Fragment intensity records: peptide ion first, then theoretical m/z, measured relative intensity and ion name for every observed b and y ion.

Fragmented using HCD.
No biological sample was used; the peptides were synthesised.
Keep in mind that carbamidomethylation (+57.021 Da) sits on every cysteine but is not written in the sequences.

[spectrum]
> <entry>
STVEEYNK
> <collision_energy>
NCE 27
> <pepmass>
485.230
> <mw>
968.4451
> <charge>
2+
peak|m/z|int (%)|annotation
1|147.113|6|y(1)
2|189.087|47|b(2)
3|261.156|16|y(2)
4|288.155|3|b(3)
5|341.656|1|y(5)(2+)
6|391.190|16|y(6)(2+)
7|417.198|2|b(4)
8|424.219|17|y(3)
9|441.714|3|y(7)(2+)
10|546.241|1|b(5)
11|553.262|31|y(4)
12|682.304|89|y(5)
13|709.304|1|b(6)
14|781.373|100|y(6)
15|823.347|1|b(7)
16|882.420|4|y(7)

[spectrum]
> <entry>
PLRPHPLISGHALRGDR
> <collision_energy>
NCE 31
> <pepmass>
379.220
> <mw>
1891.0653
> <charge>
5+
peak|m/z|int (%)|annotation
1|175.119|71|y(1)
2|201.124|7|b(5)(3+)
3|211.144|17|b(2)
4|275.488|25|y(7)(3+)
5|301.182|22|b(5)(2+)
6|308.680|11|y(5)(2+)
7|344.198|78|y(6)(2+)
8|361.200|16|y(10)(3+)
9|406.250|22|b(7)(2+)
10|412.728|17|y(7)(2+)
11|441.239|25|y(8)(2+)
12|484.755|100|y(9)(2+)
13|541.297|62|y(10)(2+)
14|597.839|30|y(11)(2+)
15|601.357|67|b(5)

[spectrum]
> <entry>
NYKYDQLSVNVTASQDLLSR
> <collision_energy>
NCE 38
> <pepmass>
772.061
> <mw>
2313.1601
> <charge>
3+
peak|m/z|int (%)|annotation
1|136.074|38|Y immonium
2|175.119|36|y(1)
3|262.151|23|y(2)
4|278.114|14|b(2)
5|375.235|17|y(3)
6|406.208|7|b(3)
7|406.682|3|b(6)(2+)
8|463.224|5|b(7)(2+)
9|488.319|64|y(4)
10|506.740|7|b(8)(2+)
11|569.272|10|b(4)
12|603.346|30|y(5)
13|613.296|2|b(10)(2+)
14|684.299|8|b(5)
15|731.405|18|y(6)
16|812.357|24|b(6)
17|818.437|70|y(7)
18|889.474|63|y(8)
19|925.441|9|b(7)
20|990.521|100|y(9)
21|1012.473|8|b(8)
22|1089.590|18|y(10)
23|1111.542|5|b(9)
24|1203.633|22|y(11)
25|1225.585|6|b(10)
26|1389.733|3|y(13)

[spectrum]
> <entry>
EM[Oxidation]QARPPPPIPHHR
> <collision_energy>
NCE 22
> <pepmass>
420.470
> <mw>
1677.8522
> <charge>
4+
peak|m/z|int (%)|annotation
1|175.119|12|y(1)
2|273.648|44|y(4)(2+)
3|277.085|2|b(2)
4|312.178|8|y(2)
5|316.645|2|b(5)(2+)
6|317.515|5|y(8)(3+)
7|349.866|27|y(9)(3+)
8|365.171|3|b(6)(2+)
9|378.717|14|y(6)(2+)
10|401.900|38|y(10)(3+)
11|413.697|19|b(7)(2+)
12|425.579|56|y(11)(3+)
13|427.243|56|y(7)(2+)
14|449.237|10|y(3)
15|462.224|16|b(8)(2+)
16|468.265|87|y(12)(3+)
17|475.770|34|y(8)(2+)
18|502.254|16|b(13)(3+)
19|510.750|7|b(9)(2+)
20|517.277|6|y(13)(3+)
21|524.296|58|y(9)(2+)
22|546.290|100|y(4)
23|756.426|8|y(6)
24|853.479|3|y(7)

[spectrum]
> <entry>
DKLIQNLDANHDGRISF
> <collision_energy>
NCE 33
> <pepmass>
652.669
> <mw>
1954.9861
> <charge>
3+
peak|m/z|int (%)|annotation
1|166.086|48|y(1)
2|244.129|100|b(2)
3|253.118|14|y(2)
4|357.213|88|b(3)
5|416.209|43|y(7)(2+)
6|470.297|20|b(4)
7|473.230|11|y(8)(2+)
8|508.749|22|y(9)(2+)
9|522.303|6|y(4)
10|566.263|15|y(10)(2+)
11|579.325|64|y(5)
12|598.356|5|b(5)
13|622.805|16|y(11)(2+)
14|631.828|3|b(11)(2+)
15|679.826|35|y(12)(2+)
16|694.352|59|y(6)
17|712.399|5|b(6)
18|717.852|7|b(13)(2+)
19|743.855|33|y(13)(2+)
20|800.397|52|y(14)(2+)
21|831.411|28|y(7)
22|856.939|26|y(15)(2+)
23|940.510|5|b(8)
24|945.454|17|y(8)
25|1016.491|22|y(9)
26|1125.590|3|b(10)
27|1131.518|26|y(10)
28|1244.602|8|y(11)
29|1358.645|6|y(12)